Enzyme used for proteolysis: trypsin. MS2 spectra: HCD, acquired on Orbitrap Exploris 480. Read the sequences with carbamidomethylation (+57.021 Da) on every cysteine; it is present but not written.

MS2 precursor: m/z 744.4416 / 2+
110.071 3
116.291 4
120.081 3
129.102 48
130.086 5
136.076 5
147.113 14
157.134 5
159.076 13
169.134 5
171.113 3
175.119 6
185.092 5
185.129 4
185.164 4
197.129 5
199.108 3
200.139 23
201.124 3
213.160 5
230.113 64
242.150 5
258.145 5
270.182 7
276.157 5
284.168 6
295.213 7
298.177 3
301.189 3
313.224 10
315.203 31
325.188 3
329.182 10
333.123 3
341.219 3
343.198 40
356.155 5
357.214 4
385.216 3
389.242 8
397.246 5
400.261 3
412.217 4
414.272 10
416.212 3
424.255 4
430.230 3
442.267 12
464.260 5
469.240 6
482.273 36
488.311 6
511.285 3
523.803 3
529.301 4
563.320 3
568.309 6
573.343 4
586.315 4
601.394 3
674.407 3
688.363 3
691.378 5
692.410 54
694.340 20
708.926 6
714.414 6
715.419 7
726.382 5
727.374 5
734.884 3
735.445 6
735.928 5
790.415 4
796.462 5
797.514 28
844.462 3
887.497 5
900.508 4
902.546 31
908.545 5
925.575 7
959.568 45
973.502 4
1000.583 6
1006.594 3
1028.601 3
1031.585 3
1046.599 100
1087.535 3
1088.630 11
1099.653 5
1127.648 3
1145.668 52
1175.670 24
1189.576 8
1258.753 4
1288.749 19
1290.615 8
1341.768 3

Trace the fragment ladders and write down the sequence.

The precursor m/z of 744.4416 at charge 2+ translates to a neutral mass of 1486.869 Da.

y-ion series, C-terminus onward, starting at 19.018 (water plus a proton):
y1 147.113: +128.095 = K
y2 276.157: +129.044 = E
y3 389.242: +113.085 = L/I
y4 488.311: +99.069 = V
y5 601.394: +113.083 = L/I
y7 797.514: +196.120 = a gap (could be P + V, in either order)
y8 925.575: +128.061 = Q
y9 1088.630: +163.055 = Y
y10 1175.670: +87.040 = S
y11 1288.749: +113.079 = L/I
The last y ion falls 199.13 short of MH+, which corresponds to a gap (could be A + K, in either order)

b series, N-terminal residue first, counted from a proton (1.007):
b2 200.139: +199.132 = a gap (could be A + K, in either order)
b3 313.224: +113.085 = L/I
b4 400.261: +87.037 = S
b5 563.320: +163.059 = Y
b6 691.378: +128.058 = Q
b8 887.497: +196.119 = a gap (could be P + V, in either order)
b9 1000.583: +113.086 = L/I
b10 1099.653: +99.070 = V
b12 1341.768: +242.115 = a gap (could be E + L/I, or N + Q, in either order)
Going from the last b ion to the whole peptide (MH+ minus water): 128.10 = K

What the steps support is (199.132 Da)LSYQ(196.119 Da)LVLEK; they leave the rest open. L is written for L/I.

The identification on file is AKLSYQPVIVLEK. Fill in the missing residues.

AK accounts for the 199.132 gap (calc. 199.132).
PV accounts for the 196.119 gap (calc. 196.121).
Peptide mass: 1486.876 Da (calculated).

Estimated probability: 90%
Interpreted peaks:
mz,ion
147.113,y1+ +K
276.157,y2+ +E
389.242,y3+ +L
488.311,y4+ +V
601.394,y5+ +I
797.514,y7+ +PV
925.575,y8+ +Q
1088.630,y9+ +Y
1175.670,y10+ +S
1288.749,y11+ +L
708.926,y12++ +K
200.139,b2+ +AK
313.224,b3+ +L
400.261,b4+ +S
563.320,b5+ +Y
691.378,b6+ +Q
887.497,b8+ +PV
1000.583,b9+ +I
1099.653,b10+ +V
1341.768,b12+ +LE
129.102,y1-H2O+
130.086,y1-NH3+
258.145,y2-H2O+
908.545,y8-NH3+
295.213,b3-H2O+
735.445,precursor-H2O++
735.928,precursor-NH3++
325.188,internal QPV
136.076,Imm-Y